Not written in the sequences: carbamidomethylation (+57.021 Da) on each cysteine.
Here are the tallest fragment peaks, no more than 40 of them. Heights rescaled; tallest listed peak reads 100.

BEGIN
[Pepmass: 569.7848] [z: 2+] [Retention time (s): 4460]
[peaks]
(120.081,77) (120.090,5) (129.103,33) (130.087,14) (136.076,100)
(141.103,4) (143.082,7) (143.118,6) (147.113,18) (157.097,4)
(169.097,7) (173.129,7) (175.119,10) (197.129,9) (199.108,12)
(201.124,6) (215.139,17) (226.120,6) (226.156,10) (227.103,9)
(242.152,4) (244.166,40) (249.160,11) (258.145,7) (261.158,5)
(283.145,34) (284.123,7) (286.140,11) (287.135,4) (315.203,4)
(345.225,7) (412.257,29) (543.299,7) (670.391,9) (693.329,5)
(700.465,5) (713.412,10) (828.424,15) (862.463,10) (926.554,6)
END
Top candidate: YFDGIMPAPK (confidence 99%)
PTMs: none | Chemical formula: C54H79N11O14S | Error: +1.9 ppm | Share of listed intensity explained: 70% | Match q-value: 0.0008 | Measured neutral mass: 1137.555 Da
Interpreted peaks: 120.081: Imm-F | 129.103: y1-H2O | 130.087: y1-NH3 | 136.076: Imm-Y | 141.103: internal PA-CO | 147.113: y1 | 169.097: internal PA | 226.156: y2-H2O | 244.166: y2 | 283.145: a2 | 286.140: internal DGI | 315.203: y3 | 412.257: y4 | 543.299: y5 | 713.412: y7 | 828.424: y8

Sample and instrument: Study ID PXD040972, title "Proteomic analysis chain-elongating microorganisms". Cell pellets lysed by bead beating in TEAB/NaDOC/B-PER, TCA precipitation, reduction, alkylation, trypsin digestion, HLB SPE; nanoLC C18 (EASY-nLC 1200) with Q Exactive Plus Orbitrap, DDA top 10, label-free quantification. Sample details: organism: Clostridium kluyveri-dominated enrichment culture; material: cell pellet; medium: mineral medium. The digest was prepared with trypsin. The peptide ions were fragmented by HCD.